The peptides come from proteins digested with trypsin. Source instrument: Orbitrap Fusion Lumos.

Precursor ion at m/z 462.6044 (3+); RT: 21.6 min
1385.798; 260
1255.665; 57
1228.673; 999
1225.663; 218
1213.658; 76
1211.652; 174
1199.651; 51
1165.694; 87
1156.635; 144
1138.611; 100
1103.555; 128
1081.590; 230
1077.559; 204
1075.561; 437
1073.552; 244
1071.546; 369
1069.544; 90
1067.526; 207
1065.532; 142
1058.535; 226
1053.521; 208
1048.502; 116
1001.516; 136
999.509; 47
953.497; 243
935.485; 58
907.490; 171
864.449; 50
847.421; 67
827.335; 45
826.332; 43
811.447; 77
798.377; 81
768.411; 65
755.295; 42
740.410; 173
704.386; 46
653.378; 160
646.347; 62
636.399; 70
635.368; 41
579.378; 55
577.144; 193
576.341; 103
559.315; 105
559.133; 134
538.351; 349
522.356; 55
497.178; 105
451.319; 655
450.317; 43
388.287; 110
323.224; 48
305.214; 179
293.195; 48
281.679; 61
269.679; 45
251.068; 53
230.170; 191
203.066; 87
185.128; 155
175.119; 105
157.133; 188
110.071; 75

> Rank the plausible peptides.
[TMTpro]-RDSSGGAK[TMTpro]
Confidence: 99%
Other possibilities: none close

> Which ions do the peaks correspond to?
* 281.68 = y_3-NH3²⁺
* 305.21 = cleaved tag
* 451.32 = y_1
* 522.36 = y_2
* 559.32 = b_2-NH3
* 576.34 = b_2
* 579.38 = y_3
* 636.40 = y_4
* 646.35 = b_3-NH3
* 847.42 = b_6-NH3
* 864.45 = b_6
* 907.49 = a_7
* 935.49 = b_7
* 1385.80 = parent

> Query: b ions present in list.
b2, b6 and b7.

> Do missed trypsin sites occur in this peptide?
1; cleavage was missed after R1.

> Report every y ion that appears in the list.
y1, y2, y3 and y4.